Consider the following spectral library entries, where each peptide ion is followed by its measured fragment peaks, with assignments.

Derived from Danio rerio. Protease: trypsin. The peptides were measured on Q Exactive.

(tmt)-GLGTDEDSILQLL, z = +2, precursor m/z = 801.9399
102.055 [10] imm. E
230.170 [15] intact tag
242.150 [11] int. LQ
245.077 [8] int. DE
400.277 [15] b2
457.298 [11] b3
558.344 [11] b4
649.054 [9]
673.373 [60] b5
917.442 [99] b7
986.459 [87] b8-H2O
1004.475 [100] b8
1089.565 [35] a9
1099.554 [14] b9-H2O
1117.553 [33] b9
1230.636 [10] b10
Conf.: 0.99

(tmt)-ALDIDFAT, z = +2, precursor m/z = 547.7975
102.055 [5] y1-H2O
120.081 [100] imm. F
173.093 [8] y2-H2O
230.171 [24] intact tag
273.212 [5] a1
301.207 [8] b1
511.732 [5]
529.319 [51] b3
642.402 [6] b4
757.428 [75] b5
Conf.: 0.98